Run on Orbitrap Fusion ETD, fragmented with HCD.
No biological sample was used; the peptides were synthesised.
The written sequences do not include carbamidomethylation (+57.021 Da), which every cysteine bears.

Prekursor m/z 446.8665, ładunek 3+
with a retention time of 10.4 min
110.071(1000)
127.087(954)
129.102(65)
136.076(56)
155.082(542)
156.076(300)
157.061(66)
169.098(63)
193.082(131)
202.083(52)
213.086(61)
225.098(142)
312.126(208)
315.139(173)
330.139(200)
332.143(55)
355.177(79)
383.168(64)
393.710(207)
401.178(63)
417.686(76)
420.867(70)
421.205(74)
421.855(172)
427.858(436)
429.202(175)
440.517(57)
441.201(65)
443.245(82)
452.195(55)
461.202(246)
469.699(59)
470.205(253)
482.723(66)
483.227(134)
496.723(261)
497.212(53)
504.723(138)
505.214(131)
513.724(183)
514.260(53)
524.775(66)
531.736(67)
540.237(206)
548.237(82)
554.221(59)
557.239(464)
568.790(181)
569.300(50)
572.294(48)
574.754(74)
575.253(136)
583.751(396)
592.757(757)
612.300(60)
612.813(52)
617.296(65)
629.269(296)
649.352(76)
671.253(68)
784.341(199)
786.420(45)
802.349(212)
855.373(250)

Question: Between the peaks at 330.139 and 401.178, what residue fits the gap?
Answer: The interval measures 71.039 and matches alanine (A), residue mass 71.037.

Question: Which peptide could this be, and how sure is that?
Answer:
1. GPASSHCQLAHSS (firm, 99%)

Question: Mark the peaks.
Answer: imm. H 110.071; a(2) 127.087; b(2) 155.082; int. PA 169.098; y(2) 193.082; int. SH 225.098; y(3)-H2O 312.126; y(3) 330.139; y(4)-H2O 383.168; y(4) 401.178; y(12)+++ 427.858; b(9)-NH3++ 461.202; y(8)++ 470.205; b(10)-NH3++ 496.723; y(9)-H2O++ 504.723; y(9)++ 513.724; y(5) 514.260; y(10)-H2O++ 548.237; y(10)++ 557.239; y(11)-H2O++ 583.751; y(11)++ 592.757; y(7)-H2O 784.341; y(7) 802.349